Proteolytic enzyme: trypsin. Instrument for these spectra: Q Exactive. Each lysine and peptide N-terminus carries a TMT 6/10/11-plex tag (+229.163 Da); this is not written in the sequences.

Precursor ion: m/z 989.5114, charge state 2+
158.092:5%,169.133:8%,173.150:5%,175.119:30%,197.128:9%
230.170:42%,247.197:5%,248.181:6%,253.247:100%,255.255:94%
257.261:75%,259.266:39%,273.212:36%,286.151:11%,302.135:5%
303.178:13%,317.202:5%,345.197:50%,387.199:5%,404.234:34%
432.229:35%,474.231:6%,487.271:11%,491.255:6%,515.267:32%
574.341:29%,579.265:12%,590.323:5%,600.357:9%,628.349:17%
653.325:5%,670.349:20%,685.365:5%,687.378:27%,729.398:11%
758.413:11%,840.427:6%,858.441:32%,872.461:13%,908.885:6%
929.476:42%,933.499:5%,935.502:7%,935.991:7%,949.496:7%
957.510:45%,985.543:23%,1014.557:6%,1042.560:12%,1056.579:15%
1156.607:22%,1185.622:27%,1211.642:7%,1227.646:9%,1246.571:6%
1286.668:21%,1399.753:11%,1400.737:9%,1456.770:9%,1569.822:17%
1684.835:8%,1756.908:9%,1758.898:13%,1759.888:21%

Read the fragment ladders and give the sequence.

The precursor ion at m/z 989.5114 carries charge 2+, so its neutral mass is 1977.008 Da.

The y series goes from the C-terminus, and its starting value is water plus a proton (19.018):
y1 175.119: +156.101 = R
y2 303.178: +128.059 = Q
y4 491.255: +188.077 = a gap (could be G + M, or S + T, in either order)
y5 590.323: +99.068 = V
y6 687.378: +97.055 = P
y7 758.413: +71.035 = A
y8 872.461: +114.048 = N
y9 985.543: +113.082 = L/I
y10 1056.579: +71.036 = A
y11 1185.622: +129.043 = E
y12 1286.668: +101.046 = T
y13 1399.753: +113.085 = L/I
From the final y ion to the full peptide (MH+): 578.26 = a gap of unknown composition

The b series goes from the N-terminus, and its starting value is a proton (1.007):
b1 345.197: +344.190 = D with the terminal +229.16
b2 432.229: +87.032 = S
b3 579.265: +147.036 = M(+15.99)

Putting the steps together: DSM[+15.9949]LTEALNAPV[188.077 Da]QR. This is not a full sequence. Any L could be I.

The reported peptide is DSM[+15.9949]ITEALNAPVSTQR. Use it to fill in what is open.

188.077 = ST (calculated 188.080)
The whole peptide comes to 1977.004 Da, against 1977.008 measured.

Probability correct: 99%
Peak labels:
158.09 → y_1-NH3
175.12 → y_1
230.17 → whole tag
286.15 → y_2-NH3
302.14 → internal TEA
303.18 → y_2
317.20 → a_1
345.20 → b_1
387.20 → y_3-NH3
404.23 → a_2
432.23 → b_2
474.23 → y_4-NH3
491.26 → y_4
515.27 → b_3-CH4SO
579.27 → b_3
590.32 → y_5
628.35 → b_4-CH4SO
670.35 → y_6-NH3
687.38 → y_6
729.40 → b_5-CH4SO
758.41 → y_7
858.44 → b_6-CH4SO
872.46 → y_8
929.48 → b_7-CH4SO
957.51 → parent-CH4SO^2+
985.54 → y_9
1042.56 → b_8-CH4SO
1056.58 → y_10
1156.61 → b_9-CH4SO
1185.62 → y_11
1227.65 → b_10-CH4SO
1286.67 → y_12
1399.75 → y_13
1569.82 → y_15-CH4SO